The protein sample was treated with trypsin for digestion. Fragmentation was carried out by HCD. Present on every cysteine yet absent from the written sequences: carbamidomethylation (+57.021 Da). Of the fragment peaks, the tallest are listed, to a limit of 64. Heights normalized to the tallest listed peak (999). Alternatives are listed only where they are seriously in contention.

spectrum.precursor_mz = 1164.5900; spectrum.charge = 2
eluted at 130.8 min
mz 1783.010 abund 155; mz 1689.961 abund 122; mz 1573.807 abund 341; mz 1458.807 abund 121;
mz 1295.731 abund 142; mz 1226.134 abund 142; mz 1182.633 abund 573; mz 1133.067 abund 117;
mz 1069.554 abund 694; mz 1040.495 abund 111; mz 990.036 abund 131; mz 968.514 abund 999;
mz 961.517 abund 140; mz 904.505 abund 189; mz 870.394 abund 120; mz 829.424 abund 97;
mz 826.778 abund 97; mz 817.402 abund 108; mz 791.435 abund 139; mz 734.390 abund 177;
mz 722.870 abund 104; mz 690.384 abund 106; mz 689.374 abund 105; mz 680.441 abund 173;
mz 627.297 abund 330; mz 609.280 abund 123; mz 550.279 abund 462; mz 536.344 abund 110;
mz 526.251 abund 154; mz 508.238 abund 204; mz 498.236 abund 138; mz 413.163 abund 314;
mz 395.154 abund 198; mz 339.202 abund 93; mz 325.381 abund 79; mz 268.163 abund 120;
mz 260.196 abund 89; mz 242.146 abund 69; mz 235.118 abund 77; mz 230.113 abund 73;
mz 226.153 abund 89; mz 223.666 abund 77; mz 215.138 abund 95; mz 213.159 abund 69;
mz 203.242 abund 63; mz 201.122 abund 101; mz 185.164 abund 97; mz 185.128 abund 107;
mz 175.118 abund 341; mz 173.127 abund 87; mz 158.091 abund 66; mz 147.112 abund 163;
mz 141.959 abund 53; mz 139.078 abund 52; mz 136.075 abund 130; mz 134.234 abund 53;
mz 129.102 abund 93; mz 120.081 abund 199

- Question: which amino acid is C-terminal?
  R, that is, arginine.

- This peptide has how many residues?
  A total of 20 residues.

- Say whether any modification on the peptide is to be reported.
  Reportable modification: yes; cyclisation to pyroglutamate on the N-terminus.

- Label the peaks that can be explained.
  y1 (175.12), y4 (550.28), y6 (734.39), y8 (968.51), y9 (1069.55), y10 (1182.63), y11 (1295.73), y12 (1458.81), y13 (1573.81), b4 (413.16), b5 (526.25), b6 (627.30), b8 (870.39), y1-NH3 (158.09), b4-H2O (395.15), b5-H2O (508.24), b6-H2O (609.28), internal-AL (185.13), internal-TL (215.14), internal-TQ (230.11), internal-PH (235.12), immonium F (120.08), immonium Y (136.08)

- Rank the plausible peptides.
  #1 [Gln->pyro-Glu]-QAETLTQDYIITPHALPMFR	0.90